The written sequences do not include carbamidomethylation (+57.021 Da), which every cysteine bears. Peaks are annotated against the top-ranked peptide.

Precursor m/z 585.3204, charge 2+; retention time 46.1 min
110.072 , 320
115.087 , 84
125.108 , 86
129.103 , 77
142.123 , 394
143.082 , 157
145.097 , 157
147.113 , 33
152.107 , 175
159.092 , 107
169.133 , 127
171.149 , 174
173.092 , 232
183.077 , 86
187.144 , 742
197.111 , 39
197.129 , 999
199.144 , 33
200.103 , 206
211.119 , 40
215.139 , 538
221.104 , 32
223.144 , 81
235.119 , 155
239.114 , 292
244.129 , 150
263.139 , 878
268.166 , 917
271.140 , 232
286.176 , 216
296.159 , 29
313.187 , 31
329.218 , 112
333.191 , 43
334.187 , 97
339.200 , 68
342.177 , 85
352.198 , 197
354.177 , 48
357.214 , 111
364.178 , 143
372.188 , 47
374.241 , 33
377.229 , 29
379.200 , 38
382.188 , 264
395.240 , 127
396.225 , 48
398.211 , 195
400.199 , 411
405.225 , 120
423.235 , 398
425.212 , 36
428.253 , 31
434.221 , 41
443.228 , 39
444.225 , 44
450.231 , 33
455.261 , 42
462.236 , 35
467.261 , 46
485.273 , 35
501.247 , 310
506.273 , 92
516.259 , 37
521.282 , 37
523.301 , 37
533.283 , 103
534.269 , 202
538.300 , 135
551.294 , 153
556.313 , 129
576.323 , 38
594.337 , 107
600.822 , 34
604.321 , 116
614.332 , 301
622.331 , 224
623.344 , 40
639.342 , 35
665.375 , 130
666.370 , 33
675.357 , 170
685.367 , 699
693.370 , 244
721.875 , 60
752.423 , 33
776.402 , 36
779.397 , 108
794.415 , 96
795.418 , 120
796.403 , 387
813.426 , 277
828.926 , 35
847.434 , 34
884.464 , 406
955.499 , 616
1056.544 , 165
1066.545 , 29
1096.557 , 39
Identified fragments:
m/z 263.139: y2 +PF
m/z 400.199: y3 +H
m/z 501.247: y4 +T
m/z 614.332: y5 +L
m/z 685.367: y6 +A
m/z 813.426: y7 +Q
m/z 884.464: y8 +A
m/z 955.499: y9 +A
m/z 1056.544: y10 +T
m/z 215.139: b2 +LT
m/z 286.176: b3 +A
m/z 357.214: b4 +A
m/z 485.273: b5 +Q
m/z 556.313: b6 +A
m/z 382.188: y3-H2O
m/z 795.418: y7-H2O
m/z 796.403: y7-NH3
m/z 398.211: y7-H2O 2+
m/z 434.221: y8-NH3 2+
m/z 197.129: b2-H2O
m/z 268.166: b3-H2O
m/z 339.200: b4-H2O
m/z 467.261: b5-H2O
m/z 538.300: b6-H2O
m/z 187.144: a2
m/z 329.218: a4
m/z 115.087: int AA-CO
m/z 143.082: int AA
m/z 145.097: int TA-CO
m/z 173.092: int TA
m/z 200.103: int AQ
m/z 211.119: int TH-CO
m/z 221.104: int TH-H2O
m/z 235.119: int HP
m/z 239.114: int TH
m/z 244.129: int TAA
m/z 271.140: int AAQ
m/z 313.187: int QAL
m/z 334.187: int LTH-H2O
m/z 342.177: int AAQA
m/z 352.198: int LTH
m/z 372.188: int TAAQ
m/z 423.235: int ALTH
m/z 110.072: immonium H
Plausible peptides: {"LTAAQALTHPF": "confident"}
Modified residues: none
Formula: C54H84N14O15
Intensity explained: 72%
Source protein: Mitogen-activated protein kinase 13 (MAPK13, O15264)
Organism: Homo sapiens
Residues the ladder does not order: P10-F11

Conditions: The analysed material came from Homo sapiens. Fragment ions were generated by HCD.